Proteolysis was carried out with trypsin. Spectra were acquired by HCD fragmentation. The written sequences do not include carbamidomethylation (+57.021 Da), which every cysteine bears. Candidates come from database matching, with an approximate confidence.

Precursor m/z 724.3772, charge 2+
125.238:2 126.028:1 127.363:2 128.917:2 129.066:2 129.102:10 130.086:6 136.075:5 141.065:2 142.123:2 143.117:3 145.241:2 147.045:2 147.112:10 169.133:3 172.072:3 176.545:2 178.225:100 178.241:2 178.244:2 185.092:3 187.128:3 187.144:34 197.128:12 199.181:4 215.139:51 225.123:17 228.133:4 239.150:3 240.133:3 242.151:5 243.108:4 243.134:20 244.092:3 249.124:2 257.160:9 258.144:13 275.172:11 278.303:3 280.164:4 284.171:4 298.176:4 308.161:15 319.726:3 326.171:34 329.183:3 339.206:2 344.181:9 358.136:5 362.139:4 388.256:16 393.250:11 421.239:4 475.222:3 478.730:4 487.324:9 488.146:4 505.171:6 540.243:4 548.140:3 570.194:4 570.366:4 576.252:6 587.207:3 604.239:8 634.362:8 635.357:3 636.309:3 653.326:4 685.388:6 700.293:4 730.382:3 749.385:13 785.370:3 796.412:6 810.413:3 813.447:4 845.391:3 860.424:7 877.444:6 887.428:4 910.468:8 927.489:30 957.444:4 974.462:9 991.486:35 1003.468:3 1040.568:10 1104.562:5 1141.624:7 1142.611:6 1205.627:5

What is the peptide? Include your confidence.
ELTINQDM(ox)VLQK
Conf.: secure, 99%

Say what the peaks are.
- y1-H2O, 129.102
- y1-NH3, 130.086
- y1, 147.112
- a2, 215.139
- b2-H2O, 225.123
- b2, 243.134
- y2-H2O, 257.160
- y2-NH3, 258.144
- y2, 275.172
- b3-H2O, 326.171
- internal TIN, 329.183
- b3, 344.181
- internal NQD, 358.136
- internal DM(ox)V, 362.139
- y3, 388.256
- internal DM(ox)VL, 475.222
- y4, 487.324
- internal NQDM(ox), 505.171
- y5, 634.362
- y6-CH4SO, 685.388
- y6, 749.385
- y7-CH4SO, 813.447
- y7-NH3, 860.424
- y7, 877.444
- y8-CH4SO, 927.489
- y8-NH3, 974.462
- y8, 991.486
- y9-CH4SO, 1040.568
- y9, 1104.562
- y10-CH4SO, 1141.624
- y10, 1205.627

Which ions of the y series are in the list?
y1, y2, y3, y4, y5, y6, y7, y8, y9 and y10.

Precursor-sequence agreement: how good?
Referenced to the computed m/z of 724.3767, the error is +0.7 ppm.

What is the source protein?
DNA-directed RNA polymerase I subunit 1 (NRPA1, Q9SVY0), residues 1081 to 1092; number of other genes with the same peptide: 3.

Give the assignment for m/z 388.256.
The peak at m/z 388.256 comes from y3, that is, the last 3 residues (LQK), charge 1+.